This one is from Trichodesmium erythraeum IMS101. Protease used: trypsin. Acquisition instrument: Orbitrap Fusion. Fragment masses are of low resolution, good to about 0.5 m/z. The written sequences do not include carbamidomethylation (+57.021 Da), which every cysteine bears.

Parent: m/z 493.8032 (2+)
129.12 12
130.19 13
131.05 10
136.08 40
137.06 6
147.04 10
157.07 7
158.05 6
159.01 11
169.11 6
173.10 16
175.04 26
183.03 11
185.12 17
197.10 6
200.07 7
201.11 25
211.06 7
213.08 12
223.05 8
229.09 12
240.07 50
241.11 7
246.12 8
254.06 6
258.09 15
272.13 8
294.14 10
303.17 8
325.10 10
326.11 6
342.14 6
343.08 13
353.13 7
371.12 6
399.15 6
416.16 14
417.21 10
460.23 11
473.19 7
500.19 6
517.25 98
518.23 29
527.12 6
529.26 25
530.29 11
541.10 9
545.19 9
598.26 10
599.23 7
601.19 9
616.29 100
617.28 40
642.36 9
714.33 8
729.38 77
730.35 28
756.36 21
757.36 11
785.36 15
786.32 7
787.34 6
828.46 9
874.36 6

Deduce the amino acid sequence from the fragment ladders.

At charge 2+, a precursor m/z of 493.8032 gives a neutral mass of 985.592 Da.

Series: y; read from: C-terminus; start: water plus a proton (19.018):
y1 175.04: +156.02 = R
y2 246.12: +71.08 = A
y4 460.23: +214.11 = a gap consistent with D + V, or L/I + T
y5 517.25: +57.02 = G
y6 616.29: +99.04 = V
y7 729.38: +113.09 = L/I
y8 828.46: +99.08 = V
The whole peptide (MH+) lies 158.14 above the last y ion, matching a gap consistent with A + S, or G + T

Reading from the N-terminal end, the b series starts at a proton (1.007):
b2 159.01: +158.00 = a gap consistent with A + S, or G + T
b3 258.09: +99.08 = V
b4 371.12: +113.03 = L/I
b? 527.12: +156.00 = a gap consistent with R, or G + V

Result: (158.00 Da)VLVG(214.11 Da)AR, incomplete where a mass is shown. Any L could be I.

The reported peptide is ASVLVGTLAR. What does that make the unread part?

The gap of 158.00 is AS, calculated 158.069.
The gap of 214.11 is TL, calculated 214.132.
Peptide mass: 985.592 Da (calculated).

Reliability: confident
Fragment ions:
157.07: y1-H2O
159.01: b2
175.04: y1
229.09: y2-NH3
240.07: b3-H2O
246.12: y2
258.09: b3
342.14: y3-NH3
343.08: a4
353.13: b4-H2O
371.12: b4
460.23: y4
500.19: y5-NH3
517.25: y5
518.23: y5 13C
527.12: b6
616.29: y6
617.28: y6 13C
729.38: y7
730.35: y7 13C
828.46: y8